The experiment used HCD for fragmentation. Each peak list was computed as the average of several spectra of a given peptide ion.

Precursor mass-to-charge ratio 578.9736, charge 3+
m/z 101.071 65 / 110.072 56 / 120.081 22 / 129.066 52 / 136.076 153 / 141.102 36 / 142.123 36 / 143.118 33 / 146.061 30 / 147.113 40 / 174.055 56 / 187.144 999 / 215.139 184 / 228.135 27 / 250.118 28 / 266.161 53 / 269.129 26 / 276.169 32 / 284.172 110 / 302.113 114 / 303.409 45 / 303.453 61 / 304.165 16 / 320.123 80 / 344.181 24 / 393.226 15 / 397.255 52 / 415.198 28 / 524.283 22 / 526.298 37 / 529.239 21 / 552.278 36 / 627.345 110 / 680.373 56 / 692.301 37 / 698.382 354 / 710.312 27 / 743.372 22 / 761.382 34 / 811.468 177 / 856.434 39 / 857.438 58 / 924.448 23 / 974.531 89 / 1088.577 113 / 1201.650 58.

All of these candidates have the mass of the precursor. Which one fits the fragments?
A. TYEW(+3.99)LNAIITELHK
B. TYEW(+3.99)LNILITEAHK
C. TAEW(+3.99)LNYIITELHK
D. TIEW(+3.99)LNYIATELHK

D, TIEW(+3.99)LNYIATELHK. Series b and y, matched ions: 5 for A, 5 for B, 5 for C and 14 for D.

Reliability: near certain
Marked peaks:
mz,ion
187.144,a2
698.382,y6
215.139,b2
811.468,y7
136.076,Imm-Y
302.113,int EW(+3.99)-18
1088.577,y9
284.172,y2
627.345,y5
974.531,y8
320.123,int EW(+3.99)
1201.650,y10
110.072,Imm-H
680.373,y6-18
266.161,y2-18
397.255,y3
147.113,y1
526.298,y4
761.382,b6
276.169,int W(+3.99)L-28
228.135,int LN
344.181,b3
924.448,b7
743.372,b6-18
304.165,int W(+3.99)L